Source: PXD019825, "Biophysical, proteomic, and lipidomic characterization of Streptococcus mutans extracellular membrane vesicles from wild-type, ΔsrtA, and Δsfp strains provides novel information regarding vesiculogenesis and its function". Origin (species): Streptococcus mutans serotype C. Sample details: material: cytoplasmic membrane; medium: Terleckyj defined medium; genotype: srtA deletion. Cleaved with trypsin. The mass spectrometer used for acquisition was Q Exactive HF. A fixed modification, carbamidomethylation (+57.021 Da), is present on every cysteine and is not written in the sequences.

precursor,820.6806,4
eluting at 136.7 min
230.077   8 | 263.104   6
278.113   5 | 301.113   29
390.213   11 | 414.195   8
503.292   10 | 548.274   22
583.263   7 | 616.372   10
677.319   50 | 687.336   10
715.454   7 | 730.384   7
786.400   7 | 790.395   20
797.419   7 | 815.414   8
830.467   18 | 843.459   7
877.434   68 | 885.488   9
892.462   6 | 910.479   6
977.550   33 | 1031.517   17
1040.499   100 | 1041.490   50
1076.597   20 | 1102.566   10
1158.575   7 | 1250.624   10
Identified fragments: 278.113 internal YN; 548.274 y5; 677.319 y6; 790.395 y7; 797.419 b8-H2O; 815.414 b8; 877.434 y8; 910.479 b9-H2O; 1040.499 y9; 1250.624 y11
Potential peptides:
#1 LTLDEAATLAGMLKGPGIYNPLYSIENATSR (tentative, 60%)